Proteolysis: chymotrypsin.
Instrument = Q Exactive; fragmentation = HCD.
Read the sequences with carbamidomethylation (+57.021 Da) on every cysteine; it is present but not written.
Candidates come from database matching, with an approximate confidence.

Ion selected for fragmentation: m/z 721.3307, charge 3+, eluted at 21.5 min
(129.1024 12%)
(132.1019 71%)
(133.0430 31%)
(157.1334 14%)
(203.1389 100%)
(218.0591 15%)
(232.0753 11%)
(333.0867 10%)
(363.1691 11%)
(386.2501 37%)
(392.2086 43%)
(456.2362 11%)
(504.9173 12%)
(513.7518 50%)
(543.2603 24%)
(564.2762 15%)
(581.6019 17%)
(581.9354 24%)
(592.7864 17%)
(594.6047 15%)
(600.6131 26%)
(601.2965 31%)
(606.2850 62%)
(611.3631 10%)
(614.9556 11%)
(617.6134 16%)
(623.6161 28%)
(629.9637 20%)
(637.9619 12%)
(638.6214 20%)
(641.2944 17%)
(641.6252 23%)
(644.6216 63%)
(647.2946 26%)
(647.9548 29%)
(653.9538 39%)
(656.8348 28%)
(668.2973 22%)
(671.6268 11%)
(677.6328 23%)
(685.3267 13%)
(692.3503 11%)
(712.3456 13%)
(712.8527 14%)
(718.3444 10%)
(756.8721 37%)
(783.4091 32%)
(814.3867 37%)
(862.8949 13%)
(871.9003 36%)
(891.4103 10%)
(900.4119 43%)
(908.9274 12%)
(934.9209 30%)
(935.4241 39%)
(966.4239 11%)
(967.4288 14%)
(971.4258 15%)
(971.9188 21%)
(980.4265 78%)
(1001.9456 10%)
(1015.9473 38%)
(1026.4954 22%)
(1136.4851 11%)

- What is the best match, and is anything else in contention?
  - RTKPQGDQDTGKEADDGCAL (confidence 0.99)

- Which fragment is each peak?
  132.1019  y1
203.1389  y2
363.1691  y3
1136.4851  y11
386.2501  b3
611.3631  b5
783.4091  b7
392.2086  b7²⁺
456.2362  b8²⁺
1026.4954  b9
513.7518  b9²⁺
564.2762  b10²⁺
592.7864  b11²⁺
656.8348  b12²⁺
756.8721  b14²⁺
814.3867  b15²⁺
871.9003  b16²⁺
900.4119  b17²⁺
980.4265  b18²⁺
1015.9473  b19²⁺
712.3456  b13-H2O²⁺
862.8949  b16-H2O²⁺
891.4103  b17-H2O²⁺
971.4258  b18-H2O²⁺
971.9188  b18-NH3²⁺
218.0591  int. GC
232.0753  int. CA
333.0867  int. DGC
133.0430  imm(C(cam))
712.8527  b13-H2O²⁺+i

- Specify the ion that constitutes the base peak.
  Peak at m/z 203.1389, assigned y2: the last 2 residues (AL), charge 1+.

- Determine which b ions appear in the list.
  b3, b5, b7, b8, b9, b10, b11, b12, b14, b15, b16, b17, b18 and b19.